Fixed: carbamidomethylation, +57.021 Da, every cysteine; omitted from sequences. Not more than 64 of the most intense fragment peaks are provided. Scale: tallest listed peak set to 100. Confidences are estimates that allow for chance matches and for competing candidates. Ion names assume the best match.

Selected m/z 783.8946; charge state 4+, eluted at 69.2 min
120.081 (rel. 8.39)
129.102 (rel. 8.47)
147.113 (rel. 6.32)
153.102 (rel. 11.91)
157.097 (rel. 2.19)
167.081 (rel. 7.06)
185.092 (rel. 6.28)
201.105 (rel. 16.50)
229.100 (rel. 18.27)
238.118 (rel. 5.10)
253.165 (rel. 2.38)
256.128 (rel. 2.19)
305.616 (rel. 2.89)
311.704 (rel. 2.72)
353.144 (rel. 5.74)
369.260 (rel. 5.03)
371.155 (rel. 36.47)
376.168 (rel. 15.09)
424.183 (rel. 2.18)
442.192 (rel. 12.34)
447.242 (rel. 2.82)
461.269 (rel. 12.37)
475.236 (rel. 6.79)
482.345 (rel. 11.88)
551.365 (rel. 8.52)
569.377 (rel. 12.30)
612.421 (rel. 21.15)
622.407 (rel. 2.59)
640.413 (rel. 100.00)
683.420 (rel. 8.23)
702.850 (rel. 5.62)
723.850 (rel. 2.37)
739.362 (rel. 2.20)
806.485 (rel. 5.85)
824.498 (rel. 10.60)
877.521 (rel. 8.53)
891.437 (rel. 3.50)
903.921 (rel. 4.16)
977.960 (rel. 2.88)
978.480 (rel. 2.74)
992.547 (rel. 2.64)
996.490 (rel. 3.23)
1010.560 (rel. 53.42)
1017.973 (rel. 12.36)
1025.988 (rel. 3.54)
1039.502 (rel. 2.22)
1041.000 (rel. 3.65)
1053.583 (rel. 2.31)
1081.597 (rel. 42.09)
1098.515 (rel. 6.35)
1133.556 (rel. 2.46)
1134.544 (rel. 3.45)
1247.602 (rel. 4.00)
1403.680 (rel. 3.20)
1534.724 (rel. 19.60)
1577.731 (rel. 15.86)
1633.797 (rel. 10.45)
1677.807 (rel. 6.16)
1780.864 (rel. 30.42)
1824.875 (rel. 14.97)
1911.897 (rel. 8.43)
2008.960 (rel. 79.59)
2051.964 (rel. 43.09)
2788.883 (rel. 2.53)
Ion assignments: no assignments
Shortlist: unassigned

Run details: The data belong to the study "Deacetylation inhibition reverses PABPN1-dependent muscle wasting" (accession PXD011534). Sample organism: Mus musculus. Peptides were generated by digestion with trypsin. Spectra were acquired on Q Exactive.